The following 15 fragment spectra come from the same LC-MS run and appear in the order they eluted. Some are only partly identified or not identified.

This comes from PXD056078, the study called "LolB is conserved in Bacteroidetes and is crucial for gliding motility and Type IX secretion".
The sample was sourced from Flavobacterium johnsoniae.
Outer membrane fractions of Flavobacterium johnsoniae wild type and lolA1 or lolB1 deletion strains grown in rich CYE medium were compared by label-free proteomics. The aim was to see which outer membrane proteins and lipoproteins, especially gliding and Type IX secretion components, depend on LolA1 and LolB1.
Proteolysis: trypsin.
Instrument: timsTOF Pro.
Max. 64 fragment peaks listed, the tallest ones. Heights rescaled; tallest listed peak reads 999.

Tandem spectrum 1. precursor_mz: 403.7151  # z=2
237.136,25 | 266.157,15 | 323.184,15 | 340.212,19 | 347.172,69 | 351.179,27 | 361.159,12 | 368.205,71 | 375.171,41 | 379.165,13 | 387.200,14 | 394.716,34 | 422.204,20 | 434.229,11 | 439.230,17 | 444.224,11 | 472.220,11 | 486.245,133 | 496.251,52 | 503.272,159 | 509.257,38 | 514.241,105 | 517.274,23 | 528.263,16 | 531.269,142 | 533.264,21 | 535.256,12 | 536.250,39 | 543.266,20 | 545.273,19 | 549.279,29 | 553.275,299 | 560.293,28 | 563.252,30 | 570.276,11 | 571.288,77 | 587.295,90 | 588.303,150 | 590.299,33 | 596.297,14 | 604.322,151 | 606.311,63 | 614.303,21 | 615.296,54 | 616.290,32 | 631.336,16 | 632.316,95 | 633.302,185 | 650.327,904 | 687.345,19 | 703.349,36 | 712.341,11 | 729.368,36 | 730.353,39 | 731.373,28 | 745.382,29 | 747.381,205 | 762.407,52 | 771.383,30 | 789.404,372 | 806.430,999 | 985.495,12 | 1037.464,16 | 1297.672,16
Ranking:
1) RPGGYTR, 0.99
Modified residues: none; Precursor mass error: -4.8 ppm; Explained intensity: 64%; Bonds covered: 6 of 6; From protein: Large ribosomal subunit protein bL17 (rplQ, A5FN14)
Annotation: precursor at 806.430 | y6 at 650.327 | y5 at 553.275 | y6-NH3 at 633.302 | a5 at 503.272 | a6 at 604.322 | b5 at 531.269 | b5-NH3 at 514.241 | b6 at 632.316 | b4 at 368.205 | b6-NH3 at 615.296 | y4 at 496.251 | y5-NH3 at 536.250 | precursor-H2O²⁺ at 394.716 | b4-NH3 at 351.179 | b2-NH3 at 237.136 | b6-H2O at 614.303 | y3-NH3 at 422.204 | a4 at 340.212 | y3 at 439.230 | int(GGYT) at 379.165

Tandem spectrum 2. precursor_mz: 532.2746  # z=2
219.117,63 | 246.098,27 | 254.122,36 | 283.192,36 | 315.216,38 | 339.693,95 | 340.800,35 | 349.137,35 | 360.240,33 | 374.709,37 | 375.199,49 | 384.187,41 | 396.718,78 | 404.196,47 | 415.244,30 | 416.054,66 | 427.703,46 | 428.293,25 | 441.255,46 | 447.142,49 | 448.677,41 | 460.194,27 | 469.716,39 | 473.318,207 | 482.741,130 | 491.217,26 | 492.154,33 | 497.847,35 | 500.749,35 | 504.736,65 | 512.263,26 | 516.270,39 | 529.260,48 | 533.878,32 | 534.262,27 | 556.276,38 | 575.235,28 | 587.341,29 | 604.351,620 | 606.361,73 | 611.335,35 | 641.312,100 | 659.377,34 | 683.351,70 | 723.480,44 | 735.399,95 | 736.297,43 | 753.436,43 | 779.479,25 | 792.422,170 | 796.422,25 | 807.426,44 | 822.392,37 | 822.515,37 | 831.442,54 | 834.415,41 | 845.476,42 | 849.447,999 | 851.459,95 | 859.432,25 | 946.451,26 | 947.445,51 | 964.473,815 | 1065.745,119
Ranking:
1) VDGGMMLK[+57.0215]R, 0.75
Annotation: y7 at 849.447 | y8 at 964.473 | y4 at 604.351 | y3 at 473.318 | y6 at 792.422 | y8²⁺ at 482.741 | y5 at 735.399 | y6²⁺ at 396.718 | y8-NH3 at 947.445 | y2 at 360.240 | y4-NH3 at 587.341 | b5 at 460.194 | y8-H2O at 946.451

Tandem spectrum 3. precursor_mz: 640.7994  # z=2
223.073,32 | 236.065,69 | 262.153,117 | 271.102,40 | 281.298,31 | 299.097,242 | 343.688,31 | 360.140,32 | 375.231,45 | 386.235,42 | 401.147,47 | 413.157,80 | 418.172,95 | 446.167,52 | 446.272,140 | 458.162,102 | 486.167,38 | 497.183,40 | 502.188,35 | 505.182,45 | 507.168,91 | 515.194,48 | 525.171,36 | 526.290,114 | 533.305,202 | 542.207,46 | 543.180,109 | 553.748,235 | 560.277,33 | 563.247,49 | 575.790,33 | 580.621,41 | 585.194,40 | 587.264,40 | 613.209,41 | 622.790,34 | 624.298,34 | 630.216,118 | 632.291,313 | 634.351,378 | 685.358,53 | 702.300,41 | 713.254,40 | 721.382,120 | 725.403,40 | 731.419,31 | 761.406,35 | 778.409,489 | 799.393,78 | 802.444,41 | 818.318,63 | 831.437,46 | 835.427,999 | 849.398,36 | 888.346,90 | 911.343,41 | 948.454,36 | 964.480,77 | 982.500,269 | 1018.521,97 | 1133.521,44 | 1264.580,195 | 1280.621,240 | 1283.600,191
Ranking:
1) N[-17.0265]SNFGGSTSAISR, 0.35
2) NSN[-17.0265]FGGSTSAISR, 0.35
The fragments leave the site open.
Annotation under the best match: y9 at 835.427 | y8 at 778.409 | y6 at 634.351 | precursor-NH3²⁺ at 632.291 | y10 at 982.500 | b3 at 299.097 | y5 at 533.305 | y4 at 446.272 | y7 at 721.382 | b7-NH3 at 630.216 | y2 at 262.153 | b6-NH3 at 543.180 | a4 at 418.172 | b10-H2O at 888.346 | y10-H2O at 964.480 | b4 at 446.167 | b6-H2O at 542.207 | y3 at 375.231 | a3 at 271.102 | b5-NH3 at 486.167

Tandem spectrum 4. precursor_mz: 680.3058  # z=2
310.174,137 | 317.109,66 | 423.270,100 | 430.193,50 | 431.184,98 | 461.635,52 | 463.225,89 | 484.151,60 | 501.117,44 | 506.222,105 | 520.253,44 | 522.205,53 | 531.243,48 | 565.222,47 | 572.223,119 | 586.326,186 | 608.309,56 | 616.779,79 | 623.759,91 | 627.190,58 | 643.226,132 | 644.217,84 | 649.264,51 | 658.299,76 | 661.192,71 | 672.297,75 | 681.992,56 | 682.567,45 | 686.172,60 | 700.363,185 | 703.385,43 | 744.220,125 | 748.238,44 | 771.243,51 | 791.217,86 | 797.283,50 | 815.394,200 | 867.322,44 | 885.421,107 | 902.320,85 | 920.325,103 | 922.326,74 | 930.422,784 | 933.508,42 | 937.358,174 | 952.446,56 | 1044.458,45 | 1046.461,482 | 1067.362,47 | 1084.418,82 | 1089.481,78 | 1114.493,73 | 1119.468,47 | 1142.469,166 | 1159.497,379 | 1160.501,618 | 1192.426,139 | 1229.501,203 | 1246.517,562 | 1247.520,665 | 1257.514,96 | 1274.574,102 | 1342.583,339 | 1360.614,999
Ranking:
1) ISNDN[+0.9840]DNYLYK, 0.98
Modified residues: deamidation on N5; Precursor mass error: -1.5 ppm; Explained intensity: 44%; Bonds covered: 8 of 10; From protein: Outer membrane receptor for ferrienterochelin and colicins (SAMN05444388_103236, A0A1M5KW87)
Annotation: y7 at 930.422 | y10 isotope at 1247.520 | y10 at 1246.517 | y9 at 1159.497 | y10-NH3 at 1229.501 | y6 at 815.394 | y4 at 586.326 | y5 at 700.363 | b8 at 937.358 | y9-NH3 at 1142.469 | y2 at 310.174 | b6-NH3 at 643.226 | int(DNYL) at 506.222 | b8-NH3 at 920.325 | y10²⁺ at 623.759 | int(SND) at 317.109 | b4 at 430.193

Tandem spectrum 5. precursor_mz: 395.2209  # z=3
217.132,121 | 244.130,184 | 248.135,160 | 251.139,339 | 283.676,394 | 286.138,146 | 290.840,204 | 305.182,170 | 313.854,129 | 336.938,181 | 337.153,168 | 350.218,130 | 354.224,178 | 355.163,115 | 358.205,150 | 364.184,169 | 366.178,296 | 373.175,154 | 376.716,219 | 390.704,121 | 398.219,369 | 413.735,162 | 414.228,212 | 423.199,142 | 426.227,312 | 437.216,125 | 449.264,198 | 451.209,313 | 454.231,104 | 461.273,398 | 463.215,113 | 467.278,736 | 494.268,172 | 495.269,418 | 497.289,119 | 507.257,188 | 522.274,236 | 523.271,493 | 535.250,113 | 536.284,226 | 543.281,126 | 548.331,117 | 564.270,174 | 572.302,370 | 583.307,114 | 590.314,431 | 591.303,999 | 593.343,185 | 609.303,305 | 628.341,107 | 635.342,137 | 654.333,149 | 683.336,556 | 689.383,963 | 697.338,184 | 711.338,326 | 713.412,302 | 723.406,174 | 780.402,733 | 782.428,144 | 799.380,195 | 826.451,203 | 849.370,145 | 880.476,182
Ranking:
1) PFIHVEGVSAK, 0.99
Modified residues: none; Precursor mass error: +1.0 ppm; Explained intensity: 38%; Bonds covered: 6 of 10
Annotation: y7 at 689.383 | a4 at 467.278 | b7 at 780.402 | y6 at 590.314 | b4 at 495.269 | y5 at 461.273 | y6-H2O at 572.302 | int(FIH) at 398.219 | int(HVE) at 366.178 | y8 at 826.451 | int(GVS) at 244.130 | y3 at 305.182 | b4²⁺ at 248.135 | int(VEG) at 286.138 | int(HVEG) at 423.199 | int(IHV) at 350.218 | a2 at 217.132 | b7²⁺ at 390.704 | int(FIHV) at 497.289

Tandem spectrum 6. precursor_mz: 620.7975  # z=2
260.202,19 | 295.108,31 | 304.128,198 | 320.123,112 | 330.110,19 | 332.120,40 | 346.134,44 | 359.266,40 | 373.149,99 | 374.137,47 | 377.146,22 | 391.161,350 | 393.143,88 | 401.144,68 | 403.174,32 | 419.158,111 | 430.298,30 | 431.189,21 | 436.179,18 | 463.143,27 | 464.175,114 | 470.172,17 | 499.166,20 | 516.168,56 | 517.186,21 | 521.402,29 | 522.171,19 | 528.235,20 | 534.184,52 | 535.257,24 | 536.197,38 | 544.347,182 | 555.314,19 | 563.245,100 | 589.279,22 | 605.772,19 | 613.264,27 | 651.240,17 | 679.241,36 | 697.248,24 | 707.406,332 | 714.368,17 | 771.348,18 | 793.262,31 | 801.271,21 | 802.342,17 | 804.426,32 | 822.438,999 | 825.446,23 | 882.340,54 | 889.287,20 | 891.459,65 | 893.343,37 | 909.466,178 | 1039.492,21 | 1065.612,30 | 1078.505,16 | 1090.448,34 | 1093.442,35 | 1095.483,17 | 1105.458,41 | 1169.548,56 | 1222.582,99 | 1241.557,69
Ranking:
1) AD[-18.0106]YSDYNAVIK, 0.85
Modified residues: dehydration on D2; Precursor mass error: +2.6 ppm; Explained intensity: 69%; Bonds covered: 8 of 10; From protein: Uncharacterized protein (BKM63_12615, A0A1J7BRP7)
Annotation: y7 at 822.438 | a4 at 391.161 | y6 at 707.406 | a3 at 304.128 | y5 at 544.347 | y8 at 909.466 | int(DYNA) at 464.175 | b4 at 419.158 | int(DYN) at 393.143 | b4-H2O at 401.144 | y8-H2O at 891.459 | b5-H2O at 516.168 | y10 at 1169.548 | b8 at 882.340 | b5 at 534.184 | y3 at 359.266 | b3 at 332.120 | b6-H2O at 679.241 | y7-H2O at 804.426 | y4 at 430.298 | b6 at 697.248 | y2 at 260.202

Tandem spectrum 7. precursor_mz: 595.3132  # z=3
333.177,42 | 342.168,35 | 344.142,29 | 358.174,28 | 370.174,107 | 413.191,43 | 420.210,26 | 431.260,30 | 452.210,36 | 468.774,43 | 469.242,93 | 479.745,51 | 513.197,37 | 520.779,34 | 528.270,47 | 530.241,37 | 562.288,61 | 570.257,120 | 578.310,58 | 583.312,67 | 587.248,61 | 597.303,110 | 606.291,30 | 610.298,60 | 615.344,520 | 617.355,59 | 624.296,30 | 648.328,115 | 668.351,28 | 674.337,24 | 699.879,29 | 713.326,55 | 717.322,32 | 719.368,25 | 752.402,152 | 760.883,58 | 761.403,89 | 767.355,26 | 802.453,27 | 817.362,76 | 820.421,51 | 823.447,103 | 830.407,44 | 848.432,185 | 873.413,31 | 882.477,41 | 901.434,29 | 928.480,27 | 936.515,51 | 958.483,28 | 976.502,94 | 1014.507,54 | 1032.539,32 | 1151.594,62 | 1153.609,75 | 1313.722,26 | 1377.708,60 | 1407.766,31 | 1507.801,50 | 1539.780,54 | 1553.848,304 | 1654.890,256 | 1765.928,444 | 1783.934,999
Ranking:
1) ETGGKDFIIAHPSANVK, 0.90
Modified residues: none; Precursor mass error: -4.9 ppm; Explained intensity: 54%; Bonds covered: 7 of 16
Annotation: precursor at 1783.934 | y6 at 615.344 | y15 at 1553.848 | y16 at 1654.890 | y7 at 752.402 | b6-H2O at 570.257 | int(PSAN) at 370.174 | y8 at 823.447 | int(PSANV) at 469.242 | b11-H2O at 1151.594 | b15-H2O²⁺ at 760.883 | b10-H2O at 1014.507 | y9 at 936.515 | b8-H2O at 830.407 | y9²⁺ at 468.774 | b10 at 1032.539 | b7-H2O at 717.322 | y4 at 431.260 | b13-H2O²⁺ at 668.351 | int(GGKD) at 358.174

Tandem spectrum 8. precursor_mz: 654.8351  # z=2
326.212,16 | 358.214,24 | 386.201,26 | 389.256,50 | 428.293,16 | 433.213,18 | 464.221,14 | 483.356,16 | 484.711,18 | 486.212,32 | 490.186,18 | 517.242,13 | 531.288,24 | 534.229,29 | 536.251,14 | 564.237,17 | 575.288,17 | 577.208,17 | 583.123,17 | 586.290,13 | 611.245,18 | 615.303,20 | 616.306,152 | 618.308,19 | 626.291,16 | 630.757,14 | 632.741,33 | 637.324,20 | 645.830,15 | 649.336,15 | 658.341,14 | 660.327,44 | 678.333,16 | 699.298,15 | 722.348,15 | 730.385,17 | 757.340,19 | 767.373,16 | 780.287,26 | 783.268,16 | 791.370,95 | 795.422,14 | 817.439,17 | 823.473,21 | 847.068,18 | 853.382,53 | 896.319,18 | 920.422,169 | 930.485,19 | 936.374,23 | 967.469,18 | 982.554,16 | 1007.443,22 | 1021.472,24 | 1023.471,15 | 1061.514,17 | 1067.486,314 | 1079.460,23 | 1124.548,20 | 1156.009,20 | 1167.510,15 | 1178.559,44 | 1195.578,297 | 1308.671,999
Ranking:
1) IKFEMEQN[+0.9840]LR, 0.60
2) IKFEMEQ[+0.9840]NLR, 0.40
The fragments leave the site open.
From protein: Keratin, type I cytoskeletal 9 (KRT9, P35527)
Annotation under the best match: y8 at 1067.486 | y9 at 1195.578 | y7 at 920.422 | y6 at 791.370 | b3 at 389.256 | y9-NH3 at 1178.559 | y5 at 660.327 | y3-NH3 at 386.201 | y4 at 531.288 | b8 at 1021.472 | b5 at 649.336 | precursor-H2O²⁺ at 645.830 | int(KFEM) at 536.251

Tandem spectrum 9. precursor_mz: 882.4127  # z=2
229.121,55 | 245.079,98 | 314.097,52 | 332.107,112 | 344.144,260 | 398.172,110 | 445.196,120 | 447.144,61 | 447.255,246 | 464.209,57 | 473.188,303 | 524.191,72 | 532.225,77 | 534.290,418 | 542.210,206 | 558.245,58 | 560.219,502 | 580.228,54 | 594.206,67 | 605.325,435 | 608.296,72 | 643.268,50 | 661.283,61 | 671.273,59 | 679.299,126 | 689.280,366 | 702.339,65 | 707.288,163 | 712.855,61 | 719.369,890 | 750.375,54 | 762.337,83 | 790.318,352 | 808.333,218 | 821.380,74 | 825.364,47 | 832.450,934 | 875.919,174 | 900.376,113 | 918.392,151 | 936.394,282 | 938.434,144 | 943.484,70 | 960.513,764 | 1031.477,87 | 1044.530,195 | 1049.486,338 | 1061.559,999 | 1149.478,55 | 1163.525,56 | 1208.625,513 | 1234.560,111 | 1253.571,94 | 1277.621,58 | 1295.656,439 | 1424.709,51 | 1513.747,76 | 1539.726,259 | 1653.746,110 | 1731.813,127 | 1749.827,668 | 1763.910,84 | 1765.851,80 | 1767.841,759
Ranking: no reliable match

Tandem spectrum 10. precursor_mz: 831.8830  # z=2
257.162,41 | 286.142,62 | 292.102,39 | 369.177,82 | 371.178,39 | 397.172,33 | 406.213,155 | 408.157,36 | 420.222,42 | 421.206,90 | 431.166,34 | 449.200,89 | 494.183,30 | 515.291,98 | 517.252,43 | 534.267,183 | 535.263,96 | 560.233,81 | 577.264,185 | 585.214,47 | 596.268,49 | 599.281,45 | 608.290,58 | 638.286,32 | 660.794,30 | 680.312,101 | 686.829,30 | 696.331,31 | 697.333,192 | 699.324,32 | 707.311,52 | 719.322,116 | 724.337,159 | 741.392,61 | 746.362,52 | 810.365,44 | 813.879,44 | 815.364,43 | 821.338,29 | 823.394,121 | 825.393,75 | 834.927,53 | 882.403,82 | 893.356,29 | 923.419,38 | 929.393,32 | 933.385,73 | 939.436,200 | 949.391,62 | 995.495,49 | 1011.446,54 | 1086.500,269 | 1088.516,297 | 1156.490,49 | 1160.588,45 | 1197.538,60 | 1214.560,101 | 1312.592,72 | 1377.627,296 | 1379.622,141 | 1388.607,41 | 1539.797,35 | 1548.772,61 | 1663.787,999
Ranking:
1) N[+0.9840]GLYQFNQYQMQK, 0.95
Modified residues: deamidation on N1; Precursor mass error: +0.4 ppm; Explained intensity: 44%; Bonds covered: 9 of 12
Annotation: y10 at 1377.627 | y8 at 1086.500 | y7 at 939.436 | y5 at 697.333 | b5 at 577.264 | y4 at 534.267 | b6 at 724.337 | y3 at 406.213 | y5-NH3 at 680.312 | y9 at 1214.560 | a4 at 421.206 | b4 at 449.200 | b5-NH3 at 560.233 | y6 at 825.393 | b3 at 286.142 | b8-NH3 at 949.391 | y9-NH3 at 1197.538 | b6-NH3 at 707.311 | y9-NH3²⁺ at 599.281 | y4-NH3 at 517.252 | b11 at 1388.607 | y2-H2O at 257.162 | a6 at 696.331 | b7-NH3 at 821.338

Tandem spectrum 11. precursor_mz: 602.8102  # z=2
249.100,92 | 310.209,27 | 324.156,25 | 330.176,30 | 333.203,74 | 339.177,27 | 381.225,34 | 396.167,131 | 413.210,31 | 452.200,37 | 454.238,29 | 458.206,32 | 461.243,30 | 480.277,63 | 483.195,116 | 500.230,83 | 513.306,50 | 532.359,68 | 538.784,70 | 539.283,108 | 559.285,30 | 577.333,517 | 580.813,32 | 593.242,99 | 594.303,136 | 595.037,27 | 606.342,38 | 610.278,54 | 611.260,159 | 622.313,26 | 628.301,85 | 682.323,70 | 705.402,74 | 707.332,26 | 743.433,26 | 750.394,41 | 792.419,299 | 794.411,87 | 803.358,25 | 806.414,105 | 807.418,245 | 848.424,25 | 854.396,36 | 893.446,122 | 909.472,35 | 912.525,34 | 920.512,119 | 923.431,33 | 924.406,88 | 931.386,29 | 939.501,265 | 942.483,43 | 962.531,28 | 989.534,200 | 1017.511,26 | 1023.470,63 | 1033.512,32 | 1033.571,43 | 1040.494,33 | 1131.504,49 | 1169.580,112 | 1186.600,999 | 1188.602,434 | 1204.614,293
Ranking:
1) QHFSQPFSVK, 0.99
Modified residues: none; Precursor mass error: +1.8 ppm; Explained intensity: 39%; Bonds covered: 6 of 9
Annotation: y5 at 577.333 | y7 at 792.419 | precursor at 1204.614 | y8 at 939.501 | b5-NH3 at 611.260 | precursor-NH3²⁺ at 594.303 | b3-NH3 at 396.167 | b4-NH3 at 483.195 | b2-NH3 at 249.100 | b5 at 628.301 | b4 at 500.230 | y6 at 705.402 | y9²⁺ at 538.784 | y4 at 480.277 | b5-H2O at 610.278 | b7-H2O at 854.396 | b9-H2O at 1040.494 | y8-H2O²⁺ at 461.243 | b6-H2O at 707.332

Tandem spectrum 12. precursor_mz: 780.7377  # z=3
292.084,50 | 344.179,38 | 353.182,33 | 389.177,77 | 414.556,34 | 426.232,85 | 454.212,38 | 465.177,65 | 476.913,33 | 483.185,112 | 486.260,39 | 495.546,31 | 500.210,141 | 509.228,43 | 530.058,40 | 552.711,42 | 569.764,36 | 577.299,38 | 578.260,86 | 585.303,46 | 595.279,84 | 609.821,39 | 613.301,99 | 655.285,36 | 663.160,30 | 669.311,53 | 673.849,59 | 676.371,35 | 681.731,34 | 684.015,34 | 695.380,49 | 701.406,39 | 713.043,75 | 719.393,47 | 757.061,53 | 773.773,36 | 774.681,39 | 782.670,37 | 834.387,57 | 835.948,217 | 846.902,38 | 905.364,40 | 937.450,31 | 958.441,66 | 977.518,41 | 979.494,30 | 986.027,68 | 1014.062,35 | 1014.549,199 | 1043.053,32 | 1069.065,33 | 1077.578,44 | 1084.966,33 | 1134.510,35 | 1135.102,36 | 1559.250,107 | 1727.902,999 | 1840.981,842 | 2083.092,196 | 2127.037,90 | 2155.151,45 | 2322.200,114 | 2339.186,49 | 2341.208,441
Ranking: unassigned

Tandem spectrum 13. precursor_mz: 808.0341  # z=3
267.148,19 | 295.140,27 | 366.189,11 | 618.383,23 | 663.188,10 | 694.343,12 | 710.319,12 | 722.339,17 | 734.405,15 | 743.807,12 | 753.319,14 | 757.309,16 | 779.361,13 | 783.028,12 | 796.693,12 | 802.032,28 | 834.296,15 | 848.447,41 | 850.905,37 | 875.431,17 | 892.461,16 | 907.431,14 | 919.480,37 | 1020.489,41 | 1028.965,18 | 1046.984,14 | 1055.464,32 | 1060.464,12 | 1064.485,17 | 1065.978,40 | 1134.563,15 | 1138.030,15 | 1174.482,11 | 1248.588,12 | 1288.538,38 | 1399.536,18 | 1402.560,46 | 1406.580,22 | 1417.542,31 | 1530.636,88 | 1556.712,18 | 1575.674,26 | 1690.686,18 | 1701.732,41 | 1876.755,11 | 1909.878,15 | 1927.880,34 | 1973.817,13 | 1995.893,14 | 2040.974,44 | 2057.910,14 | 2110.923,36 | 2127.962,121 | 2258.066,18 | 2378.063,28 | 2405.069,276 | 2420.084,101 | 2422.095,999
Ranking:
1) FFAEDLGILDNNTADDAVTTVK + an iron(III) ion in place of three protons (+52.911 Da) (site open), 0.40
Annotation: precursor at 2422.095 | y20 at 2127.962 | b12 at 1402.560 | y8 at 848.447 | b11 at 1288.538 | y9 at 919.480 | y20-NH3 at 2110.923 | y18 at 1927.880 | y20-H2O²⁺ at 1055.464 | precursor-H2O³⁺ at 802.032 | b2 at 295.140 | y6 at 618.383 | a2 at 267.148 | y19²⁺ at 1028.965 | y20²⁺ at 1064.485 | y21²⁺ at 1138.030 | y11 at 1134.563 | y18-H2O at 1909.878 | y12 at 1248.588 | b10 at 1174.482 | b3 at 366.189

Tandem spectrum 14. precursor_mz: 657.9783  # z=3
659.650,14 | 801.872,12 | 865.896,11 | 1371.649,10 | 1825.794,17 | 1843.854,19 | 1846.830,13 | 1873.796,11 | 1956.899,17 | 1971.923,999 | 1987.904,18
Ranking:
1) GALQLPSYGLFDAGFSYK and a calcium ion in place of two protons (+37.947 Da), position not fixed by the fragments, 0.40
Annotation: precursor at 1971.923 | y16 at 1843.854 | b17 at 1825.794 | y14²⁺ at 801.872 | y15²⁺ at 865.896 | b13 at 1371.649

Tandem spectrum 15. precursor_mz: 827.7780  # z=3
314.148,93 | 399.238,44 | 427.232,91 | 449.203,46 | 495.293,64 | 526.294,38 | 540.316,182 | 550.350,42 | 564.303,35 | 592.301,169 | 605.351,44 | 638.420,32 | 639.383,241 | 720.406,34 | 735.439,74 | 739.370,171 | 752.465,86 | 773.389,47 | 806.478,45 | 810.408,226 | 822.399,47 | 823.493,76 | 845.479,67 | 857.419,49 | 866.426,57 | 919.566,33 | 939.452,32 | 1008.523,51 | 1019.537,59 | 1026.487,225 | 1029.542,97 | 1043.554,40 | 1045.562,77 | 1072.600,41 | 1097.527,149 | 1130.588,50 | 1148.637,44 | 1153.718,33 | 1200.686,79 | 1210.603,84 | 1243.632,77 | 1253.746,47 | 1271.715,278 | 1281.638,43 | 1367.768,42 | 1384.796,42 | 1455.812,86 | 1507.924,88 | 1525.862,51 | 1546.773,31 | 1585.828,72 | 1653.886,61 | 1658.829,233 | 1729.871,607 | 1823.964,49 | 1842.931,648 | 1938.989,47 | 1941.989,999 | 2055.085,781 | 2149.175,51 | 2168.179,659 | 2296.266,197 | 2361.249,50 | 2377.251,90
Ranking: no peptide assigned